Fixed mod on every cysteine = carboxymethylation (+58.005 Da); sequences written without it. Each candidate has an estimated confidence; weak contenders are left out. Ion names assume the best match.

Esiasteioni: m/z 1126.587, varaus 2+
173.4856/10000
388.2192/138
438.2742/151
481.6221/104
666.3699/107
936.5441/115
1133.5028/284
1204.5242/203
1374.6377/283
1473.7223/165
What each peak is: y4 = 388.2192, y10 = 1133.5028, y11 = 1204.5242, y13 = 1374.6377, y14 = 1473.7223, b6 = 666.3699
Best candidate: LDLPINLVGLAPLCENMPSGK
Probability: 90%
Not ruled out: none
PTMs: only the fixed ones | Chemical formula: C99H166N24O31S2 | Calculated monoisotopic mass: 2251.1592 Da | Matched intensity: 10% | Cleavages seen: 6 of 20 | Stretches of unproven order: L1-N6, G9-L10, P12-M17, P18-K21

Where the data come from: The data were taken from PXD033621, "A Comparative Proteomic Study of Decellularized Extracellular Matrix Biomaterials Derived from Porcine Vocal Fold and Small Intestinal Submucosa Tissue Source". Taxonomy: Sus scrofa. The digestion used trypsin. Note that the instrument was Orbitrap Fusion.